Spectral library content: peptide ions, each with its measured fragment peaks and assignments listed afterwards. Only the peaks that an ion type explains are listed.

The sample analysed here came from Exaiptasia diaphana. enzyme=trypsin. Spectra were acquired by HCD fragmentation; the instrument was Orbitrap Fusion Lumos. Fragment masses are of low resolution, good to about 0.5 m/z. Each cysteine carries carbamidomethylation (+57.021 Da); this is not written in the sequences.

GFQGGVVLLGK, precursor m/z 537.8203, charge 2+
```
120.16 (40) immonium F
129.10 (33) y1-H2O
147.10 (21) y1
177.10 (100) a2
186.07 (12) y2-H2O
204.07 (40) y2
317.17 (29) y3
333.14 (11) b3
390.24 (8) b4
430.23 (30) y4
431.32 (8) y4 iso1
685.35 (20) y7
686.34 (9) y7 iso1
742.34 (85) y8
743.35 (37) y8 iso1
853.43 (34) b9-H2O or y9-NH3
870.41 (23) y9
```
Posterior probability: 99%

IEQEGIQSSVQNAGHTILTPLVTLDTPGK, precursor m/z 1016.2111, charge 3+
```
129.08 (15) y1-H2O
147.07 (14) y1
204.09 (16) y2
215.12 (34) a2
243.09 (31) b2
301.12 (100) y3
371.20 (29) b3
402.19 (41) y4
403.15 (12) y4 iso1
500.23 (12) b4
517.24 (19) y5
539.15 (15) b5-H2O
557.17 (20) b5
630.26 (15) y6
670.25 (11) b6
731.30 (35) y7
732.27 (12) y7 iso1
830.33 (12) y8
924.64 (13) y18(2+)
1038.23 (15) y20(2+)
1040.45 (60) y10
1041.50 (43) y10 iso1
1081.76 (23) y21(2+)
1141.45 (27) y11
1142.49 (22) y11 iso1
1180.27 (32) y23-H2O(2+)
1189.27 (24) y23(2+)
1254.55 (17) y12
1255.59 (15) y12 iso1
1274.35 (24) y25(2+)
```
Posterior probability: 99%